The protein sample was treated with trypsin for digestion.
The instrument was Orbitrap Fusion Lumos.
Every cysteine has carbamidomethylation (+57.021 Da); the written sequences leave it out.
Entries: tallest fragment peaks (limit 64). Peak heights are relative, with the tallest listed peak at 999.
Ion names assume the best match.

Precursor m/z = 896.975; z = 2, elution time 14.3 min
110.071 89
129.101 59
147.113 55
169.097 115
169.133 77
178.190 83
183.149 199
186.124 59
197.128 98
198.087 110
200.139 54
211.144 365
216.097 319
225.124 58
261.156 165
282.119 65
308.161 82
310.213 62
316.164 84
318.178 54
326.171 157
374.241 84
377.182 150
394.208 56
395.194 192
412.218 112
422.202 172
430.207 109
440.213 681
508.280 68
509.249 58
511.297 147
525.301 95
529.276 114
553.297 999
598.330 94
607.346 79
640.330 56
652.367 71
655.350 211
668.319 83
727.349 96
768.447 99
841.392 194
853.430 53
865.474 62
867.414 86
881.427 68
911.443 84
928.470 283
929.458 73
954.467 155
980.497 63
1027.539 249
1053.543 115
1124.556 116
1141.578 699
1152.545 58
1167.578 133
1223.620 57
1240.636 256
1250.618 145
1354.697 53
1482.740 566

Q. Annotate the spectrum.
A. 110.071 -> Imm-H, 129.101 -> y1-H2O, 147.113 -> y1, 197.128 -> a2, 198.087 -> internal TN-H2O, 216.097 -> internal TN, 225.124 -> b2, 261.156 -> y2, 282.119 -> internal GSH, 308.161 -> b3-H2O, 326.171 -> b3, 374.241 -> y3, 412.218 -> a4, 422.202 -> b4-H2O, 440.213 -> b4, 511.297 -> y4, 525.301 -> a5, 553.297 -> b5, 598.330 -> y5, 652.367 -> b6, 655.350 -> y6, 865.474 -> b8, 911.443 -> y8-NH3, 928.470 -> y8, 1027.539 -> y9, 1124.556 -> y10-NH3, 1141.578 -> y10, 1223.620 -> y11-NH3, 1240.636 -> y11

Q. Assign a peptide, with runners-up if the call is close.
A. (pyro)-QLTNLVNVCLGSHINK 0.99

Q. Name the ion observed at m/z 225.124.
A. m/z 225.124 corresponds to b2, i.e. the first 2 residues (QL), charge 1+.

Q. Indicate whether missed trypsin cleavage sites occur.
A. No, none.

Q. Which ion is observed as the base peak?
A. You are looking at b5 at m/z 553.297, which corresponds to the first 5 residues (QLTNL), charge 1+.

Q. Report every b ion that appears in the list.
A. b2, b3, b4, b5, b6 and b8.